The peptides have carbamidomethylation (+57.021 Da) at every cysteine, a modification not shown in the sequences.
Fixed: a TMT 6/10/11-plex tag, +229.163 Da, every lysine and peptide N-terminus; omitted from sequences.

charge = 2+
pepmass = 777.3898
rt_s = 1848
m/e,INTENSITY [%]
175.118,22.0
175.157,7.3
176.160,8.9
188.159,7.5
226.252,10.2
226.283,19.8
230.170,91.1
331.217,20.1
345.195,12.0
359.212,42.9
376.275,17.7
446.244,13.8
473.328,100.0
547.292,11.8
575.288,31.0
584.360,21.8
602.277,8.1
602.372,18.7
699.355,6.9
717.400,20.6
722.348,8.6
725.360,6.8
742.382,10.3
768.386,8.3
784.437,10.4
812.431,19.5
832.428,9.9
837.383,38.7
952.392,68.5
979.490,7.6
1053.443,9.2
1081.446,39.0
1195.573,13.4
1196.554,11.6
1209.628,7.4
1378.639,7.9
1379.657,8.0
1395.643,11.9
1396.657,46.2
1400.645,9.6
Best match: ESEFDDEPK
Confidence in the match: 99%
Mods: only the fixed ones
Intensity explained: 69%
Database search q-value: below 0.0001
Protein: Thyroid hormone receptor-associated protein 3 (THRAP3, Q9Y2W1)
Protein's organism: Homo sapiens
Precursor neutral mass: 1552.765 Da
Fragment ions:
376.275: y1+
473.328: y2+
602.372: y3+
717.400: y4+
832.428: y5+
979.490: y6+
1195.573: y8+
359.212: b1+
446.244: b2+
575.288: b3+
722.348: b4+
837.383: b5+
952.392: b6+
1081.446: b7+
584.360: y3-H2O+
331.217: a1+
547.292: a3+
768.386: prec-H2O++
230.170: tag ion

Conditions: Species: Homo sapiens. Sample conditions: strain: SaOS-2; material: osteosarcoma cells; tmt mix: MST4 overexpression and empty vector control, three replicates each. Protease for the digest: trypsin. Fragmentation: HCD; instrument: Orbitrap Fusion.